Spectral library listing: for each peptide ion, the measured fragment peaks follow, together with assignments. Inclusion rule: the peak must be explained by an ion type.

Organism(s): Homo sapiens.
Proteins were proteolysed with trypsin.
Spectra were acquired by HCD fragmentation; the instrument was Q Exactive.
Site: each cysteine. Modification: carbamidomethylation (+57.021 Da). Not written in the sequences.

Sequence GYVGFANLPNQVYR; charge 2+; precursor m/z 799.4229
120.082 40 immonium F
136.077 20 immonium Y
175.122 14 y(1)
193.100 20 a(2)
221.095 28 b(2)
338.187 9 y(2)
342.182 12 int(NQV)
776.416 100 y(6)
889.494 24 y(7)
1003.540 43 y(8)
1074.580 46 y(9)
1221.647 14 y(10)
1278.666 36 y(11)
Certainty: almost certain, 99%

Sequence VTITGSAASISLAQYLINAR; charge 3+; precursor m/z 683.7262
173.130 33 a(2)
175.120 64 y(1)
183.115 23 b(2)-H2O
201.125 65 b(2)
296.199 28 b(3)-H2O
360.200 35 y(3)
473.289 69 y(4)
586.377 59 y(5)
749.439 92 y(6)
770.400 23 b(9)-H2O
788.407 20 b(9)
860.462 19 y(7)-NH3
877.502 100 y(7)
948.533 72 y(8)
970.515 26 b(11)-H2O
1061.594 29 y(9)
1148.651 43 y(10)
Certainty: almost certain, 99%